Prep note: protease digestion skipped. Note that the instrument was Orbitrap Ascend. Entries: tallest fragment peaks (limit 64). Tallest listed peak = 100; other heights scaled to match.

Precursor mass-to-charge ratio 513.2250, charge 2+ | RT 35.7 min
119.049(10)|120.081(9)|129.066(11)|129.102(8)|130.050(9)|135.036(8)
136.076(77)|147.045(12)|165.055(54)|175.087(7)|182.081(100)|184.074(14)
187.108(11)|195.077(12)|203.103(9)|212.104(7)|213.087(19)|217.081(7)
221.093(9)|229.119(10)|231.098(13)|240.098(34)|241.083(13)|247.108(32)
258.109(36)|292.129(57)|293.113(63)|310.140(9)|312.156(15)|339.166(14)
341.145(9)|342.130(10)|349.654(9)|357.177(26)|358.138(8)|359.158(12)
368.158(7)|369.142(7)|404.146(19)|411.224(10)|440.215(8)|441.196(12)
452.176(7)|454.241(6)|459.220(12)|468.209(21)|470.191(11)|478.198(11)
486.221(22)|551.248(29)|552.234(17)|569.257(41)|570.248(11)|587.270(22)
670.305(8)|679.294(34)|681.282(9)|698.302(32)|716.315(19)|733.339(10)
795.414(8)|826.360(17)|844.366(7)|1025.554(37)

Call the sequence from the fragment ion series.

The precursor, m/z 513.2250 with charge state 2+, has neutral mass 1024.435 Da.

From a start of one proton (1.007), the b ions read from the N-terminal end:
b2 258.109: +257.102 = possibly A + W, or E + Q
b3 357.177: +99.068 = V
b4 486.221: +129.044 = E
b5 587.270: +101.049 = T
b6 716.315: +129.045 = E
b7 844.366: +128.051 = Q
Delta mass, final b ion to full peptide (MH+ minus water): 163.07 = Y

Putting the steps together: [257.102]VETEQY. This is not a full sequence.

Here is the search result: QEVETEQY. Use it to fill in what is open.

257.102 Da is QE, whose residues add up to 257.101.
Peptide mass: 1024.435 Da (calculated).

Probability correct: 99%
Peak annotations:
182.081 y1
310.140 y2
258.109 b2
357.177 b3
486.221 b4
587.270 b5
716.315 b6
844.366 b7
292.129 y2-18
293.113 y2-17
240.098 b2-18
241.083 b2-17
339.166 b3-18
468.209 b4-18
569.257 b5-18
698.302 b6-18
826.360 b7-18
203.103 internal-ET-28
213.087 internal-ET-18
229.119 internal-EV
231.098 internal-ET
341.145 internal-TEQ-18
359.158 internal-TEQ
136.076 imm Y